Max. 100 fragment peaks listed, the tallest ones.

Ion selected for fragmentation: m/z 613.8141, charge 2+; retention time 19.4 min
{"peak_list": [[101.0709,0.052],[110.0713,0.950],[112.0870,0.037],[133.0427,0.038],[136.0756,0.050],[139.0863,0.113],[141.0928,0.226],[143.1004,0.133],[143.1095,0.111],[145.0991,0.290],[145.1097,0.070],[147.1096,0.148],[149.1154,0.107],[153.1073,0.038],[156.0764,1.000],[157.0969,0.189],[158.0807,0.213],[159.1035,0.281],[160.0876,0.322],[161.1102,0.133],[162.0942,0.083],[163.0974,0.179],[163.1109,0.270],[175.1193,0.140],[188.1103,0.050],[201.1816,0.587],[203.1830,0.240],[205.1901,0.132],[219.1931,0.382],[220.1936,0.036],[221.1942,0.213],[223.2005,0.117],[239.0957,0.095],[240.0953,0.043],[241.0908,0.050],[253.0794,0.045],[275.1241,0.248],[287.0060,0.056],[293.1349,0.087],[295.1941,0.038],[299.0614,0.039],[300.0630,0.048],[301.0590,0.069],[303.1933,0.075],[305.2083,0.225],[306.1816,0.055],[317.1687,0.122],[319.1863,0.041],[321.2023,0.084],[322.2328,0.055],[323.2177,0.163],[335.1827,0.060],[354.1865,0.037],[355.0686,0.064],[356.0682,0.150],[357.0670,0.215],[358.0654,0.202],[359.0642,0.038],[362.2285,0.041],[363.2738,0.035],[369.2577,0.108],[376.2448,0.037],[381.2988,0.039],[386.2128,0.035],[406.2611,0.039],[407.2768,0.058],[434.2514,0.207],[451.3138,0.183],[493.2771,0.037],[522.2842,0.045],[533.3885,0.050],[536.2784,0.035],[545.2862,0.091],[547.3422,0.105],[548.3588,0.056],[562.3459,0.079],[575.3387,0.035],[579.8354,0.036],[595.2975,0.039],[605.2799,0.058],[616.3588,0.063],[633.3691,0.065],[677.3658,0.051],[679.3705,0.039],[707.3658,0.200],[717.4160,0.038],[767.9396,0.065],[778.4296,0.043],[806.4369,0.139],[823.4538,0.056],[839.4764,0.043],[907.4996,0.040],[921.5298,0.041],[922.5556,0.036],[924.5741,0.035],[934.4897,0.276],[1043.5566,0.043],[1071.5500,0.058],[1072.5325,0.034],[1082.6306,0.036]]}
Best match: [+304.2054]-ELC[+57.0215]VQHH (fairly high, 95%)
Mods: an iTRAQ 8-plex tag on the N-terminus and carbamidomethylation on C3
Formula: C45[13C]7H83N16[15N]O15S
Calculated mass: 1225.6180 Da
Precursor mass error: -3.6 ppm
Protein match: DNA 3'-5' helicase (C7M84_002569, A0A423TQF2)
Peaks accounted for: y1+ (156.0764), y2+ (293.1349), b1+ (434.2514), b2+ (547.3422), b3+ (707.3658), b4+ (806.4369), b5+ (934.4897), b6+ (1071.5500), b6++ (536.2784), y2-H2O+ (275.1241), a1+ (406.2611), a3+ (679.3705), a6+ (1043.5566), Imm-Q (101.0709), Imm-H (110.0713), Imm-C(cam) (133.0427), intact tag (305.2083)

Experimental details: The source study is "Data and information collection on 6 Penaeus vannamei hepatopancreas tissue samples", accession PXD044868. Biological source: Penaeus vannamei. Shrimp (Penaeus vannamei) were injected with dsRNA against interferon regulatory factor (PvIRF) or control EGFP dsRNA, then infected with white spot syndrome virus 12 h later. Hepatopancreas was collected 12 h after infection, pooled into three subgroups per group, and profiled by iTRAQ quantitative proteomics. Sample conditions: material: hepatopancreas; treatment: white spot syndrome virus infection; time: 12 h post infection. Proteins were digested with trypsin. The experiment used Q Exactive HF as its mass spectrometer.